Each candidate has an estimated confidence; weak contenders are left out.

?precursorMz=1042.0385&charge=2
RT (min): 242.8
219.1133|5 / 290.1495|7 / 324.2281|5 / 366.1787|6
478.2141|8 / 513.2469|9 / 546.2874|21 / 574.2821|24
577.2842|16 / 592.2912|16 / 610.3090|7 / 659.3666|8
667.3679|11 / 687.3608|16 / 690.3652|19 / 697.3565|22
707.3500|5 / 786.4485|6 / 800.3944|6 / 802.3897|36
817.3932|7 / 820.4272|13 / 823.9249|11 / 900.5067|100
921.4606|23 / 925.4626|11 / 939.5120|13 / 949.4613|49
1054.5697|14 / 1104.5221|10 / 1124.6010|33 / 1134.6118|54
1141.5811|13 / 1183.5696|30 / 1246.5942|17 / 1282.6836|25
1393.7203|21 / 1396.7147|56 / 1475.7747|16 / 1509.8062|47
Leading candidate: AFAFHLDFPHPIIVEDSK [firm, 99%]
Modified residues: none | Elemental formula: C100H143N23O26 | Precursor error: +2.4 ppm | Cleavages seen: 12 of 17 | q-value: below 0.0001 | Source protein: CS domain protein (BN1205_059010, B9QQK5) | Order not shown by the fragments: A1-F2, P9-H10, P11-I12, E15-D16, S17-K18
Peaks accounted for: b2 = 219.11 | b3 = 290.15 | internal PII = 324.23 | internal FAF = 366.18 | y4 = 478.21 | internal FHLD = 513.25 | a5 = 546.29 | b5 = 574.28 | y5 = 577.28 | b10++ = 592.29 | a6 = 659.37 | internal PIIVED = 667.37 | b6 = 687.36 | y6 = 690.37 | b12++ = 697.36 | b7 = 802.39 | y14++ = 823.92 | y8 = 900.51 | a8 = 921.46 | b16++ = 925.46 | b8 = 949.46 | y10 = 1134.61 | b10 = 1183.57 | b12 = 1393.72 | y12 = 1396.71 | y13 = 1509.81

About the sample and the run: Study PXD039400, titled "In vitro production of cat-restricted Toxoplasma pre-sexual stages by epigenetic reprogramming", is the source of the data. Species listed for the study: Homo sapiens and Toxoplasma gondii RH. Digestion protease: trypsin. Instrument for these spectra: Q Exactive HF.